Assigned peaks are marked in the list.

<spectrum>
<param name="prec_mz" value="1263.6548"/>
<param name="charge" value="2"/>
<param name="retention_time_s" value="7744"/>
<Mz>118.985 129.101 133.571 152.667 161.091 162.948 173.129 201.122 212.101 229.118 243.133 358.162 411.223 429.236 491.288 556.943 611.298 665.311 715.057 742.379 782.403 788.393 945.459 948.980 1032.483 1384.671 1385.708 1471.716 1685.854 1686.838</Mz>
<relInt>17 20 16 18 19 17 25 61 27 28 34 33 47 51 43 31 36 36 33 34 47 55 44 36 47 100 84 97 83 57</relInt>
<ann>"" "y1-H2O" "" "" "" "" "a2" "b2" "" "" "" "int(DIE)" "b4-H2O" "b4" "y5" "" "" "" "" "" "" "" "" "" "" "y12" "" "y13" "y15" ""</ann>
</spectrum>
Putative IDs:
* SLLDIEAVTLSTNDLYTWSSGIK (very likely)
Precursor error: +2.0 ppm | Share of listed intensity explained: 44% | Bond coverage: 6 of 22 | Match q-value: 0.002 | From protein: Orotate phosphoribosyltransferase (pyrE, A0AAW4Y3V1)

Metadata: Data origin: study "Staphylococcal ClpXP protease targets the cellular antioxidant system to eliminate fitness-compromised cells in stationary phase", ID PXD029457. Taxon: Staphylococcus aureus. The digest was prepared with trypsin. Data acquired on Orbitrap Fusion Lumos.